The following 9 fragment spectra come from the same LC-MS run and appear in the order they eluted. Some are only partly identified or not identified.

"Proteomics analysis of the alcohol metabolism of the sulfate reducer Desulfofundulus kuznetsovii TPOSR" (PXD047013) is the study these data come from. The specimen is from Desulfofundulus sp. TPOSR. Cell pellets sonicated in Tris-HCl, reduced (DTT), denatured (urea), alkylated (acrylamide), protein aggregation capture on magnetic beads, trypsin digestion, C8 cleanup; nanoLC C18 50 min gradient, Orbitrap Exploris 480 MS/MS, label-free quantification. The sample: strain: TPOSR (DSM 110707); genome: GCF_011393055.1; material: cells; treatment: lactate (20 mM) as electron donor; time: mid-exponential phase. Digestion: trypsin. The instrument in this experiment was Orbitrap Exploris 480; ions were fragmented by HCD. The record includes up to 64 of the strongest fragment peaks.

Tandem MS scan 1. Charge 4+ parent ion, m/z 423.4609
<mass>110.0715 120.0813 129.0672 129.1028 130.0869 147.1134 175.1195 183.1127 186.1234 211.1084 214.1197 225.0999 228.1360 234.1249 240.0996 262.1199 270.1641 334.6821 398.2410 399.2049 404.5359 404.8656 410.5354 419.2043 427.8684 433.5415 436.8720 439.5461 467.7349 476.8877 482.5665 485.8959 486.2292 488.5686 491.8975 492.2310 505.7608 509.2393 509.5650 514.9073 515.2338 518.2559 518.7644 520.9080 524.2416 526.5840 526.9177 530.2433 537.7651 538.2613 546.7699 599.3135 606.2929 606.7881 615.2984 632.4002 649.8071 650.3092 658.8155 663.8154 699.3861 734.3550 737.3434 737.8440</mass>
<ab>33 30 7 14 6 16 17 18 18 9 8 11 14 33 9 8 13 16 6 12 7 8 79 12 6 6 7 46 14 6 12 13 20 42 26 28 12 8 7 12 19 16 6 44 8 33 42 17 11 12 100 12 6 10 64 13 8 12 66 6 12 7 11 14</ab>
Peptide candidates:
1. LNFSHGTHEEHARR | 99%
Monoisotopic mass: 1689.8084 Da; Precursor error: +3.6 ppm; Backbone bonds with an ion: 11 of 13; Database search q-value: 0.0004
Peak assignments:
mz,ion
546.77,y9 2+
410.54,y10 3+
658.82,y11 2+
615.30,y10 2+
439.55,y11 3+
526.92,y13 3+ 13C
488.57,y12 3+
526.58,y13 3+
110.07,Imm-H
234.12,NF-CO internal
120.08,Imm-F
175.12,y1
334.68,y5 2+
518.26,y8 2+
228.14,b2
467.73,y7 2+
270.16,y4 2+
538.26,y9-NH3 2+
419.20,precursor-NH3 4+
399.20,y6 2+
650.31,y11-H2O 2+ 13C
225.10,SH internal
537.77,y9-H2O 2+
606.79,y10-NH3 2+
211.11,b2-NH3
649.81,y11-H2O 2+
262.12,NF internal
606.29,y10-H2O 2+

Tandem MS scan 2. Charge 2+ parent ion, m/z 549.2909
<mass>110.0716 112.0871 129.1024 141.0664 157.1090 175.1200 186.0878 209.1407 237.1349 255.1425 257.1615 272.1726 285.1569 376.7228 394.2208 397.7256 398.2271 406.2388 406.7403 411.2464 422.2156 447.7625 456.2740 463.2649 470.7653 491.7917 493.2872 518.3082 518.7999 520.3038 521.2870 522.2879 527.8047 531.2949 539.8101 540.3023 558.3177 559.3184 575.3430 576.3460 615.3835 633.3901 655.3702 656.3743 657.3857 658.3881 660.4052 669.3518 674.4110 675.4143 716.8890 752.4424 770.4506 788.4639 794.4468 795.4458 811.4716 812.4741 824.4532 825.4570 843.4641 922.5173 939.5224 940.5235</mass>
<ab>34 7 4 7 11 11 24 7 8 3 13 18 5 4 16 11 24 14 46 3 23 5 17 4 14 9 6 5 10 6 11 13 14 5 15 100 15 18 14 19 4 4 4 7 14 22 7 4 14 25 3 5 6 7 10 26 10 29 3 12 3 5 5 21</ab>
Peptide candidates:
1. DGHQSLLATR | 90%
Monoisotopic mass: 1096.5625 Da; Precursor error: +4.3 ppm; Backbone bonds with an ion: 4 of 9; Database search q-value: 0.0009
Peak assignments:
mz,ion
110.07,Imm-H
175.12,y1
157.11,y1-H2O
788.46,y7
660.41,y6
112.09,Imm-R-NH3
770.45,y7-H2O
463.26,y8 2+

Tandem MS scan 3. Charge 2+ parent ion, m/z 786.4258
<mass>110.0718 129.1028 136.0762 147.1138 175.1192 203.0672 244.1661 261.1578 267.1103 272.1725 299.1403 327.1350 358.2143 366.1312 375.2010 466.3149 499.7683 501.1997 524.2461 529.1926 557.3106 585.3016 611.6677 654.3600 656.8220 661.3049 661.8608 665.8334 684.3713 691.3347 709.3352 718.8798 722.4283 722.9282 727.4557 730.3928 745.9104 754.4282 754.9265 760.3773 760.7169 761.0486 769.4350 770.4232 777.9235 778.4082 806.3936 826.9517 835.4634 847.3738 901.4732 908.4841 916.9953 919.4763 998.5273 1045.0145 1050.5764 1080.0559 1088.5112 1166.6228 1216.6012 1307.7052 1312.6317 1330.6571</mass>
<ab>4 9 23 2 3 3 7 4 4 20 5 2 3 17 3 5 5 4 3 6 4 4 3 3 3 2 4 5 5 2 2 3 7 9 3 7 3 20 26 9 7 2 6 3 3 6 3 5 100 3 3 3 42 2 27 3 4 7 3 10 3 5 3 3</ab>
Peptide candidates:
1. RLPVPM[Oxidation]M[Oxidation]NILNGGK | 90%
Monoisotopic mass: 1570.8324 Da; Precursor error: +3.0 ppm; Backbone bonds with an ion: 5 of 13; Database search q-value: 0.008
Peak assignments:
mz,ion
754.93,precursor-CH4SO 2+ 13C
754.43,precursor-CH4SO 2+
129.10,y1-H2O
466.31,b4
261.16,y3
375.20,y4
358.21,y7 2+
147.11,y1

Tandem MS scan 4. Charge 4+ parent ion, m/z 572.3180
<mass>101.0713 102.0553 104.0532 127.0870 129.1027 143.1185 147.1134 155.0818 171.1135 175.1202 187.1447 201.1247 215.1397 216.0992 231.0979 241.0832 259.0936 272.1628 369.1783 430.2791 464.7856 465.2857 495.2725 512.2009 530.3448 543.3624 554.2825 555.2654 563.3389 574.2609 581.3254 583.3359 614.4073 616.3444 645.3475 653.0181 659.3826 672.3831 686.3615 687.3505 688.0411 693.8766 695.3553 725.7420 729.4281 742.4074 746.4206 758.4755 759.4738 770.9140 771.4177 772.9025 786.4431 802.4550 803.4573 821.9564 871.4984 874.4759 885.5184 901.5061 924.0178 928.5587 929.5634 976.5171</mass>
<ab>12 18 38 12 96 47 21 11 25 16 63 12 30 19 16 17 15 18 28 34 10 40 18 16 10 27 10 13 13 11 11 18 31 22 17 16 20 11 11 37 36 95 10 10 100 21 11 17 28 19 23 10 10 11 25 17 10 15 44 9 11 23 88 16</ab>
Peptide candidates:
1. MKLLIM[Oxidation]GPPGAGKGTQAEMLVK | 70%
2. M[Oxidation]KLLIMGPPGAGKGTQAEMLVK | 15%
Peak assignments, assuming the first:
mz,ion
129.10,y1-H2O
693.88,y14 2+
104.05,Imm-M
803.46,b7
771.42,y16 2+ 13C
147.11,y1
742.41,y15 2+
770.91,y16 2+
495.27,y15 3+
102.06,Imm-E
645.35,y13 2+
976.52,y9
101.07,Imm-Q
672.38,y6-H2O
581.33,y11 2+

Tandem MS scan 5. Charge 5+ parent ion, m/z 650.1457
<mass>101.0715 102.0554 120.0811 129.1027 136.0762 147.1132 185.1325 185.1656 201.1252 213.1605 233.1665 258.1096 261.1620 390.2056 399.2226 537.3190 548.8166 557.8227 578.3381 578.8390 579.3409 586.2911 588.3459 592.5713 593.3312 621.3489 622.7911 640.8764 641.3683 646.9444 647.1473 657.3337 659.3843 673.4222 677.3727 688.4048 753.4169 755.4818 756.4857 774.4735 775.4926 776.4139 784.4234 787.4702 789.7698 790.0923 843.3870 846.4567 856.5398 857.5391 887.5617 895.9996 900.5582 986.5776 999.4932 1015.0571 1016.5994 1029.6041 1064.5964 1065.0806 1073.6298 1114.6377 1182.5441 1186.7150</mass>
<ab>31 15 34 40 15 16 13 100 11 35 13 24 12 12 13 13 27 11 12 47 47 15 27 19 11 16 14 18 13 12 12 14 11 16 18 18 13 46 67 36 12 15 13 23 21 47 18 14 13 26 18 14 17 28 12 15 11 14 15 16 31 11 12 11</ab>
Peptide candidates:
1. FGYKNVMEVPRLEKVVINMGVGEATHNSK | 90%
Monoisotopic mass: 3245.6689 Da; Precursor error: +7.1 ppm; Backbone bonds with an ion: 8 of 28; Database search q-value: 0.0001
Peak assignments:
mz,ion
129.10,y1-H2O
120.08,Imm-F
843.39,y8
147.11,y1
102.06,Imm-E
586.29,y5
136.08,Imm-Y
657.33,y6
846.46,b14 2+
622.79,y12 2+
896.00,b15 2+
999.49,y10
Likely interfering peptide: LGVEIVTNAVVGK (2+, m/z 649.89): b4 399.22, y7 688.40, y8 787.47, y9 900.56, y10 1029.60

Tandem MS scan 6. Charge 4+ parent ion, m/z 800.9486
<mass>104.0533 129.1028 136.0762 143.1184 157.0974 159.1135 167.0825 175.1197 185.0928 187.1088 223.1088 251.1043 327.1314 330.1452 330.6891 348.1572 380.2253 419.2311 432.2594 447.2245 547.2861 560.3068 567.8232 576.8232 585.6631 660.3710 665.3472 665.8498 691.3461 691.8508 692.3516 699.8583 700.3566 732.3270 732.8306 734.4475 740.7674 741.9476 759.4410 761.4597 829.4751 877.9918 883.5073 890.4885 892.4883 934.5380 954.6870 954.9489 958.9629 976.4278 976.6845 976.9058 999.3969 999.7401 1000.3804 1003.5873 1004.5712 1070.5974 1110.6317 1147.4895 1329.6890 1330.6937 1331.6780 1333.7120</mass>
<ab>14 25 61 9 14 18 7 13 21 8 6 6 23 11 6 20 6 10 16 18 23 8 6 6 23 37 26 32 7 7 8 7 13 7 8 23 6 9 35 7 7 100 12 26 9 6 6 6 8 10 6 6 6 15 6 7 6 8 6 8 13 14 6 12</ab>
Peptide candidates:
1. VRLTNGIEVTSYIPGIGHNLQEHSVVLVR | 60%
2. none of these | 40%
Peak assignments:
mz,ion
877.99,y16 2+
136.08,Imm-Y
585.66,y16 3+
175.12,y1
883.51,b8
1333.71,b12
829.48,y15 2+
934.54,y17 2+
576.82,b11-H2O 2+

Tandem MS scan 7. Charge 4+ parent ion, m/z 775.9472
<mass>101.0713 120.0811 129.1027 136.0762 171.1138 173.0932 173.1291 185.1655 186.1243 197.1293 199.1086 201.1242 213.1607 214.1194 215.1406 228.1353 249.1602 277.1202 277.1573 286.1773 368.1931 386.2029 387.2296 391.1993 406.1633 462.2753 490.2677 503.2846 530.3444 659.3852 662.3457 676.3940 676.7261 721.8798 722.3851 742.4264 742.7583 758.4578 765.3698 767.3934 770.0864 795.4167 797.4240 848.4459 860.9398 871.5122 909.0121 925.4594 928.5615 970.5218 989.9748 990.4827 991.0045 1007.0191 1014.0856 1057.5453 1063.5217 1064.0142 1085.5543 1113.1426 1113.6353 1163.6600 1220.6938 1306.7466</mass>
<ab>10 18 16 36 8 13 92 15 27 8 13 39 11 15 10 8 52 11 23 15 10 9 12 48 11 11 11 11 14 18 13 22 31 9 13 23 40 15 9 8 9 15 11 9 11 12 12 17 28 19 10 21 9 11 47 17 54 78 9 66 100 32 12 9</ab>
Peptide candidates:
1. YINVTAITPTPLGEGKTTTTIGLVEGLGKR | 90%
Monoisotopic mass: 3099.7180 Da; Precursor error: +13.4 ppm; Backbone bonds with an ion: 12 of 29; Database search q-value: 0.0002
Peak assignments:
mz,ion
1113.64,y22 2+ 13C
1113.14,y22 2+
249.16,a2
391.20,b3
1014.09,y20 2+
742.76,y22 3+ 13C
136.08,Imm-Y
1163.66,y23 2+
676.73,y20 3+ 13C
928.56,y9
277.16,b2
742.43,y22 3+
676.39,y20 3+
659.39,y6
286.18,TAI internal
758.46,y7
530.34,y5
662.35,b6
387.23,TAIT internal
871.51,y17-H2O 2+
909.01,y18 2+
490.27,b4
462.28,a4
386.20,NVTA internal
228.14,GLG internal

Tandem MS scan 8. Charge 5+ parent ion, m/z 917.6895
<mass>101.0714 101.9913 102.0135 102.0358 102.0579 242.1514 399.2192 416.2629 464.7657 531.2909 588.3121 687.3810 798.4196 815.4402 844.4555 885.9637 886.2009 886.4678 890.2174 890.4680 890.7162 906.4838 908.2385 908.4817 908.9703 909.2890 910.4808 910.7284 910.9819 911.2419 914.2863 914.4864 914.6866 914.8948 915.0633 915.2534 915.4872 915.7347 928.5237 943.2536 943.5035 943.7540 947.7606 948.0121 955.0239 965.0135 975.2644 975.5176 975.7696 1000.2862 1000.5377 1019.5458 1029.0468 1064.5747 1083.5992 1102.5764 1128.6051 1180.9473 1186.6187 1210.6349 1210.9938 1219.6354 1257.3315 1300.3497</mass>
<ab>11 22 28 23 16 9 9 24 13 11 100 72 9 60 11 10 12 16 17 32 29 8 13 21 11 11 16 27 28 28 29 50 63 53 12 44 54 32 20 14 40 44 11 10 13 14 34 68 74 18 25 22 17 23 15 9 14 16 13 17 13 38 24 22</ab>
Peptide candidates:
1. MNLRPEEISSIIRQQIEKYQAQIEMRDVGTVIQVGDGIAR | 90%
Monoisotopic mass: 4583.3952 Da; Precursor error: +3.5 ppm; Backbone bonds with an ion: 15 of 39; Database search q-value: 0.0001
Peak assignments:
mz,ion
588.31,y6
687.38,y7
914.69,precursor-NH3 5+ 13C2
815.44,y8
914.89,precursor-NH3 5+ 13C3
914.49,precursor-NH3 5+ 13C
1219.64,b31 3+
914.29,precursor-NH3 5+
416.26,y4
1257.33,b32 3+
1064.57,y20 2+
1019.55,b17 2+
908.48,y17 2+
928.52,y9
1029.05,y19 2+
1083.60,b18 2+
1128.61,y21 2+
965.01,y18 2+
955.02,b16 2+
464.77,y9 2+
1186.62,b30 3+
531.29,y5
101.07,Imm-Q
399.22,y8-H2O 2+
242.15,GIA internal
798.42,y8-NH3

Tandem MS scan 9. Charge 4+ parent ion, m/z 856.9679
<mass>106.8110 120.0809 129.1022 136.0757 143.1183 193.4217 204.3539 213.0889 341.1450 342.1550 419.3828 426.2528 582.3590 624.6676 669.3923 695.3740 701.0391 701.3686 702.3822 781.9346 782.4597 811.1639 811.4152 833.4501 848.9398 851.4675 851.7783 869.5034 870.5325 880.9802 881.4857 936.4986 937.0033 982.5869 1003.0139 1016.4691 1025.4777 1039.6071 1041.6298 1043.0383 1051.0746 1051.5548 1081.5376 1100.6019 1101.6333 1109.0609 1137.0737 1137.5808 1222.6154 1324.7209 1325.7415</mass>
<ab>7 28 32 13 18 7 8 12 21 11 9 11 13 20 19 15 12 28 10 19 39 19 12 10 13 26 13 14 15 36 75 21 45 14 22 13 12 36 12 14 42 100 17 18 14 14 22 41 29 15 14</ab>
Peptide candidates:
1. KAAGIDIISLGIGDPDQPTPDHIIEELIKEAR | 90%
Monoisotopic mass: 3423.8249 Da; Precursor error: +5.1 ppm; Backbone bonds with an ion: 9 of 31; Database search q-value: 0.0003
Peak assignments:
mz,ion
881.49,b18 2+
937.00,y16-NH3 2+ 13C
1137.58,y20 2+ 13C
880.98,y15 2+
1039.61,b11
701.37,y18 3+ 13C
1137.07,y20 2+
936.50,y16-NH3 2+
341.15,PDQ internal
669.39,b7
781.93,y13 2+
1324.72,b14
869.50,b9
982.59,b10
701.04,y18 3+
426.25,b9-H2O 2+